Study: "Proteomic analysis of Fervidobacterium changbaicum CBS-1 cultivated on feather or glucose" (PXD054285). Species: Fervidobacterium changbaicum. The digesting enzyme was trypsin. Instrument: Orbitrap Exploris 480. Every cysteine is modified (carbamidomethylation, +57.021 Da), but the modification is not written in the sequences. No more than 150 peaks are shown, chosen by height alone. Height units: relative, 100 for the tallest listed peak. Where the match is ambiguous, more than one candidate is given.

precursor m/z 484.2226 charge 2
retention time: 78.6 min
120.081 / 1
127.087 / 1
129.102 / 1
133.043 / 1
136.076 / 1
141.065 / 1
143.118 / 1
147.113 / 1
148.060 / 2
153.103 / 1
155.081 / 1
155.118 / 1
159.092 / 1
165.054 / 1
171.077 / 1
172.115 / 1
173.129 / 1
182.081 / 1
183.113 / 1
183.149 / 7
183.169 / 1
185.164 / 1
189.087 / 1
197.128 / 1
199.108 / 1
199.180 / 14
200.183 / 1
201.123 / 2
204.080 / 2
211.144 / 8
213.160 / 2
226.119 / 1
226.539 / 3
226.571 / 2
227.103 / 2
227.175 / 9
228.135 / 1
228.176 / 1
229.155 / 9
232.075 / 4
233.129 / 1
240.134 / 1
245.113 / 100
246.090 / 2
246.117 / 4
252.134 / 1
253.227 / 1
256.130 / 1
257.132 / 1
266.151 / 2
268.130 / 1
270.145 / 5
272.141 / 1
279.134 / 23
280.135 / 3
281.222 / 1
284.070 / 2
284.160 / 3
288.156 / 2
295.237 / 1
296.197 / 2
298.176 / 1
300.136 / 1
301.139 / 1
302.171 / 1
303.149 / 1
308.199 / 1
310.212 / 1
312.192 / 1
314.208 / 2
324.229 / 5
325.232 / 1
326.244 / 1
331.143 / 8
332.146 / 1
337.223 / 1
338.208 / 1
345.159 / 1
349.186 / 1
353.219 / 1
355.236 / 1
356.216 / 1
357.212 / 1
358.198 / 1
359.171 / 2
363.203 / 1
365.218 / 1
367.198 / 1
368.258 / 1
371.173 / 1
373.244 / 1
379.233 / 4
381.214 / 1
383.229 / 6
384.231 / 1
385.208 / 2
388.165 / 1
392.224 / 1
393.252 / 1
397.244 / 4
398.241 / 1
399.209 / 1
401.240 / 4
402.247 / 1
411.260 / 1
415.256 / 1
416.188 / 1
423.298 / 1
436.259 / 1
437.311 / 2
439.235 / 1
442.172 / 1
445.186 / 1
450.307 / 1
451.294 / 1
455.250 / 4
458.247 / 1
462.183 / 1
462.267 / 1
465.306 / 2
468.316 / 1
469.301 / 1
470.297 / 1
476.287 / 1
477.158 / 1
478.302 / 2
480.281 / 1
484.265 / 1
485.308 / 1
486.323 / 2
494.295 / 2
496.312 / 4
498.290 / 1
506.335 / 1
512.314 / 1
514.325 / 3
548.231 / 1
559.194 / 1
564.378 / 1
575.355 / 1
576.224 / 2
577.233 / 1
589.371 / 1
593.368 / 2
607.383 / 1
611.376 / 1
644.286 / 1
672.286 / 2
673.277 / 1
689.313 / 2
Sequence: CAVMNLPY
Match probability: 0.95
Not ruled out: none
PTMs: only the fixed ones
Molecular formula: C42H66N10O12S2
Theoretical neutral mass: 966.4303 Da
Mass error: +0.3 ppm
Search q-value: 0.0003
Measured neutral mass: 966.431 Da
Order not fixed by the main ion series: C1-A2
Identified fragments: 182.081 -> y1 +Y; 279.134 -> y2 +P; 232.075 -> b2 +CA; 331.143 -> b3 +V; 462.183 -> b4 +M; 576.224 -> b5 +N; 689.313 -> b6 +L; 559.194 -> b5-NH3; 672.286 -> b6-NH3; 133.043 -> a1; 204.080 -> a2; 303.149 -> a3; 548.231 -> a5; 136.076 -> Imm-Y; 280.135 -> y2 iso1; 332.146 -> b3 iso1